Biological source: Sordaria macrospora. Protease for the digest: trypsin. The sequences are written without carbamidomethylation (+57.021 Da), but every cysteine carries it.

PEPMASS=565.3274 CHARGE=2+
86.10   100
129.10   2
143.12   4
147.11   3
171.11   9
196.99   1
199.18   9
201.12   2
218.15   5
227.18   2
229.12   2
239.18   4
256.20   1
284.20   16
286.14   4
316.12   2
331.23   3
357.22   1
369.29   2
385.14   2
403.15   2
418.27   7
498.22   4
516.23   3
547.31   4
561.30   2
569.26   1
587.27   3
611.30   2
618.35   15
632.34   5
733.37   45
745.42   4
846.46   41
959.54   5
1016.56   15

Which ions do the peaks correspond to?
147.11 (y1), 218.15 (y2), 331.23 (y3), 418.27 (y4), 547.31 (y5), 618.35 (y6), 733.37 (y7), 846.46 (y8), 959.54 (y9), 1016.56 (y10), 171.11 (b2), 284.20 (b3), 129.10 (y1-H2O), 201.12 (y2-NH3), 143.12 (a2), 256.20 (a3), 199.18 (II-CO internal), 227.18 (II internal), 229.12 (ID internal), 316.12 (DAE internal), 403.15 (DAES internal), 86.10 (Imm-L/I)

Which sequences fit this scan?
LGIIDAESLAK
Match confidence: firm

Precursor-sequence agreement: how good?
Expected m/z 565.3268; deviation +1.1 ppm.

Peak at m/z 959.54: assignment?
m/z 959.54 represents y9, namely the last 9 residues (IIDAESLAK), charge 1+.

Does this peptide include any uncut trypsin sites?
Zero missed sites.